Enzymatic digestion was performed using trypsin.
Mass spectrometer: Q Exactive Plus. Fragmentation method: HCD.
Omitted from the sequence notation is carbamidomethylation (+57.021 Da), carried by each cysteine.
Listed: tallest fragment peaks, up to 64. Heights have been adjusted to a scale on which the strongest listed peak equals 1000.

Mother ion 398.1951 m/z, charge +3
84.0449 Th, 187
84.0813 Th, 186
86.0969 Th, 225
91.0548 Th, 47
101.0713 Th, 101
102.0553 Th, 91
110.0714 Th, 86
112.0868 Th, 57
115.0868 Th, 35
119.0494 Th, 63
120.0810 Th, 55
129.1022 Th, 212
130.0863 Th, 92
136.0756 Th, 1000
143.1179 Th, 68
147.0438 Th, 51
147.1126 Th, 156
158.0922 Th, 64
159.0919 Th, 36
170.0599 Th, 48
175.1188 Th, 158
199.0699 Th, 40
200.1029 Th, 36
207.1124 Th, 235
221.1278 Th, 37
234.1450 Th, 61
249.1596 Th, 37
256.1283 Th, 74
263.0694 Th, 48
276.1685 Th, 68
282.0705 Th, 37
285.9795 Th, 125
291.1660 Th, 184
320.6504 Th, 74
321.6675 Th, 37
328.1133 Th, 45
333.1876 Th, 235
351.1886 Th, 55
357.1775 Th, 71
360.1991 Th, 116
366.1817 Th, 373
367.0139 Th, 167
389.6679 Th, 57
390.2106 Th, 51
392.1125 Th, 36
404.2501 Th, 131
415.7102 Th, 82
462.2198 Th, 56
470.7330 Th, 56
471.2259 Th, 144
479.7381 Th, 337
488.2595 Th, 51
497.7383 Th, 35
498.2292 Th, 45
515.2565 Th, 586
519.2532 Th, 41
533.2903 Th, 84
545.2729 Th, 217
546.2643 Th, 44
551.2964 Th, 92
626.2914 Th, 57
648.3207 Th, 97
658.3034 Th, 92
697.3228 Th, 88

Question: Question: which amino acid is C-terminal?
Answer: R, that is, arginine.

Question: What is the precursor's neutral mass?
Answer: From (m/z − 1.00728) × 3 we get 1191.563 Da.

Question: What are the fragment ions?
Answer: 175.1188: y_1 | 333.1876: y_3 | 545.2729: y_5 | 351.1886: y_6²⁺ | 415.7102: y_7²⁺ | 479.7381: y_8²⁺ | 515.2565: y_9²⁺ | 158.0922: y_1-NH3 | 470.7330: y_8-H2O²⁺ | 471.2259: y_8-NH3²⁺ | 207.1124: a_2 | 200.1029: internal AQ | 498.2292: internal ERPD | 84.0449: immonium E-H2O | 101.0713: immonium Q | 102.0553: immonium E | 112.0868: immonium R-NH3 | 136.0756: immonium Y

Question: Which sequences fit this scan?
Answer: {"YAQERPDTGR": "99%"}
Probable co-eluting peptide: M(ox)DELGSK, 2+, precursor 398.18. Ions: 147.1126: y_1 | 234.1450: y_2 | 263.0694: b_2 | 291.1660: y_3 | 392.1125: b_3 | 404.2501: y_4 | 533.2903: y_5 | 648.3207: y_6